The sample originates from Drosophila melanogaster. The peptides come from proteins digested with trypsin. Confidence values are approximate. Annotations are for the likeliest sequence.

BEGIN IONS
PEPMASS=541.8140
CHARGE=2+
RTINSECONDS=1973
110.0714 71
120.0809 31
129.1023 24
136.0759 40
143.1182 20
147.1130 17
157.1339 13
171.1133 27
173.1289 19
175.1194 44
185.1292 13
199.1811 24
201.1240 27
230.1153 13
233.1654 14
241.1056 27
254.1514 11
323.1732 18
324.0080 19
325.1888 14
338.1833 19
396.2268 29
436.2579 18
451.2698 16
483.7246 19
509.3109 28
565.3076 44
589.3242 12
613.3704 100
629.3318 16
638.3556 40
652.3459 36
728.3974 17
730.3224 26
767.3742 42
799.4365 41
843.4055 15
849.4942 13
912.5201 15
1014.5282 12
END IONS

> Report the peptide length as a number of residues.
Residue count: 10.

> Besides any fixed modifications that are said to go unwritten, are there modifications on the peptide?
No, nothing to report.

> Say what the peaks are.
a2 = 143.12, b2 = 171.11, y1 = 175.12, y5 = 613.37, y6 = 728.40, y7 = 799.44, y8 = 912.52

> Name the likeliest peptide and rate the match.
  VAIADPLVER (very strong, 99%)

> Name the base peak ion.
That's y5 at m/z 613.3704, in other words the last 5 residues (PLVER), charge 1+.

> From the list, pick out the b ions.
b2.

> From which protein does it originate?
Serrate RNA effector molecule homolog (Ars2, Q9V9K7), residues 544 to 553 (not unique: other genes encoding it, 1).